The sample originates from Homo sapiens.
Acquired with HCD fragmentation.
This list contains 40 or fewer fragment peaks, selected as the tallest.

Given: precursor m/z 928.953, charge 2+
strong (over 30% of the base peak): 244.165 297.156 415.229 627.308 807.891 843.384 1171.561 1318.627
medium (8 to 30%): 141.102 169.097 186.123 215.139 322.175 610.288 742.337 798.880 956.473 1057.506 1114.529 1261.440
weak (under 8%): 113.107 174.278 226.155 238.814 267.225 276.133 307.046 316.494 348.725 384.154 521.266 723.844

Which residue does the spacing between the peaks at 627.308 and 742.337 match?
The gap amounts to 115.029; the matching residue is aspartate (D) at residue mass 115.027.

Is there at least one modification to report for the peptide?
None.

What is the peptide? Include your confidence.
ELPAQFGGTLTDPDGNPK
Confidence: very high, 99%

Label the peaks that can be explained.
* 244.165 = y2
* 415.229 = y4
* 627.308 = y6
* 742.337 = y7
* 843.384 = y8
* 956.473 = y9
* 1057.506 = y10
* 1114.529 = y11
* 1171.561 = y12
* 1318.627 = y13
* 723.844 = y14 2+
* 807.891 = y16 2+
* 226.155 = y2-H2O
* 610.288 = y6-NH3
* 798.880 = y16-H2O 2+
* 322.175 = b3-H2O
* 521.266 = b5-H2O
* 215.139 = a2
* 141.102 = int PA-CO
* 169.097 = int PA
* 276.133 = int QF
* 297.156 = int PAQ
* 384.154 = int PDGN

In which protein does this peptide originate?
SEC14-like protein 3 (SEC14L3, Q9UDX4), residues 236 to 253.

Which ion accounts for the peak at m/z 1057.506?
The ion observed at m/z 1057.506 is y10. It represents the last 10 residues (TLTDPDGNPK), charge 1+.

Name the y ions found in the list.
y2, y4, y6, y7, y8, y9, y10, y11, y12, y13, y14 and y16.